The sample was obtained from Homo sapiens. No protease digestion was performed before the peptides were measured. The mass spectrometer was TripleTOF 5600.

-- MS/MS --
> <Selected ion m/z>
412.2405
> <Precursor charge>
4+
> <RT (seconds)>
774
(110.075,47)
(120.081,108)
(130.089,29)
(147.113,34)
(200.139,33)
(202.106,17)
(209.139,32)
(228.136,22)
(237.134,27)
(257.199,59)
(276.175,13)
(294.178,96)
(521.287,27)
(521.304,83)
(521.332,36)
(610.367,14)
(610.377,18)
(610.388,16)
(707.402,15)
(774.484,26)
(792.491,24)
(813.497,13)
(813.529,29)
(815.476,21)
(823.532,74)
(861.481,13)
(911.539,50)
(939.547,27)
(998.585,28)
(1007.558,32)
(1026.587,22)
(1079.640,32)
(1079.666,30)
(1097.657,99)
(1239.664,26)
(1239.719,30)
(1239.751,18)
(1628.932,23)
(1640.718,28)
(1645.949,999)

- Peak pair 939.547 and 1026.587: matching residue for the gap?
  A gap of 87.040 fits serine (S), residue mass 87.032.

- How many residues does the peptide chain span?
  Peptide length = 14 residues.

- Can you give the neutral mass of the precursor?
  1644.933 Da, the result of (m/z minus 1.00728) times 4.

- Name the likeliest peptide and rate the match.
  * HVRVTKAFSVNIFK: secure, 99%

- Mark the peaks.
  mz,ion
147.11,y1
294.18,y2
521.30,y4
707.40,y6
237.13,b2
792.49,b7
939.55,b8
1026.59,b9
1239.72,b11
774.48,b7-H2O
209.14,a2
998.59,a9
1645.95,precursor
120.08,F immonium

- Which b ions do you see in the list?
  b2, b7, b8, b9 and b11.

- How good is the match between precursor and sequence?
  Compared with the calculated m/z (412.2439), the error amounts to -8.2 ppm.

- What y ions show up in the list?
  y1, y2, y4 and y6.